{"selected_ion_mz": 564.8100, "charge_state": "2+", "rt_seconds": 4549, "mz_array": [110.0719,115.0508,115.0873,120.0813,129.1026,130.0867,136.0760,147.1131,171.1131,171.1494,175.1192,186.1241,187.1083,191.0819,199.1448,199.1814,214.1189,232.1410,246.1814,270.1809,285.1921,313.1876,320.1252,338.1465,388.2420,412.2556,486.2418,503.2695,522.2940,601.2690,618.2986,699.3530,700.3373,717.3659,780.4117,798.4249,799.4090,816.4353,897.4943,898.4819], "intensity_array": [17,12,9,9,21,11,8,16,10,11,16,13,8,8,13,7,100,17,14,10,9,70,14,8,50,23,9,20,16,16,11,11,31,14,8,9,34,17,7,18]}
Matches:
1) [Carbamyl]-AVVVVDDRGR (0.99)
Calculated mass: 1127.6047 Da
Mass error: +0.6 ppm
Share of listed intensity explained: 72%
Backbone bonds with an ion: 9 of 9
Source protein: Paraspeckle component 1 (PSPC1, Q8WXF1)
Location: 185-194
Species: Homo sapiens
Order not fixed by the main ion series: none
Ion assignments:
b2: 214.1189
b3: 313.1876
y3: 388.2420
y7-NH3: 799.4090
y6-NH3: 700.3373
b4: 412.2556
y4: 503.2695
y8-NH3: 898.4819
y2: 232.1410
y7: 816.4353
y5-NH3: 601.2690
y1: 175.1192
y6: 717.3659
a2: 186.1241
internal VV: 199.1448
b1: 115.0508
y5: 618.2986
y6-H2O: 699.3530
internal VV-CO: 171.1494
a3: 285.1921
y4-NH3: 486.2418
y7-H2O: 798.4249

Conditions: organism=Homo sapiens. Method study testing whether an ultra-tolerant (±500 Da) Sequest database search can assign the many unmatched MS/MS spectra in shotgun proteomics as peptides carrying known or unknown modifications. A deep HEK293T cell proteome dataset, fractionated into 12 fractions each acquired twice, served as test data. Sample details: strain: HEK293T; material: cells; method: Q Exactive, data-dependent MS/MS. For digestion, trypsin was used. Fragmentation was done with HCD.